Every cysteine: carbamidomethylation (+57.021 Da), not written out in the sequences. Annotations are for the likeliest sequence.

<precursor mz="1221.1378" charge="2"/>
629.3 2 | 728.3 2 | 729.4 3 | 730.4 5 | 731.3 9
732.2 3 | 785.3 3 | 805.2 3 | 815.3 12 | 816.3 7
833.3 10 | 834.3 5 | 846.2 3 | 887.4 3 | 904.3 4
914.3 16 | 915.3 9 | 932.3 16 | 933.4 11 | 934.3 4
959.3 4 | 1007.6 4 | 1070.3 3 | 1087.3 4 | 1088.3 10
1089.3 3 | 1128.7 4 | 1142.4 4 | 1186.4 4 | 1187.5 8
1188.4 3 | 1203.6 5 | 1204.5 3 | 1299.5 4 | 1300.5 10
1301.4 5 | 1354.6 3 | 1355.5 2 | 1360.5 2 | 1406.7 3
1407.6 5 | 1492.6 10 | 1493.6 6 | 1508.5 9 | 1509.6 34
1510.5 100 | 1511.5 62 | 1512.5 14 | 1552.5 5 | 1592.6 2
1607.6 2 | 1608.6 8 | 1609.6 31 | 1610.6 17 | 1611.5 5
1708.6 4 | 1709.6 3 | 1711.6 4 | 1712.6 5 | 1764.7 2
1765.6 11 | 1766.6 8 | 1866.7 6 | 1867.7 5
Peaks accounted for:
730.4,y7
1087.3,y10 +ELD
1186.4,y11 +V
1299.5,y12 +L
1509.6,y14 +PI
1608.6,y15 +V
1764.7,y17 +GV
833.3,b8
932.3,b9 +V
1142.4,b11 +PI
1354.6,b13 +LV
1711.6,b16 +ELD
1070.3,y10-NH3
1492.6,y14-NH3
815.3,b8-H2O
914.3,b9-H2O
805.2,a8
904.3,a9
816.3,b8-H2O isotope
834.3,b8 isotope
915.3,b9-H2O isotope
933.4,b9 isotope
1355.5,b13 isotope
1493.6,y14-NH3 isotope
Top hit: GEELFTGVVPILVELDGDVNGHK[+4.0251]
Probability correct: 75%

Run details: The biological source of the sample is Homo sapiens. Experimental condition: strain: 293T; material: cell lysate; extract: streptavidin affinity purification. For digestion, trypsin was used. Acquisition was done on LTQ Orbitrap Velos. Fragment m/z values are accurate only to about 0.5.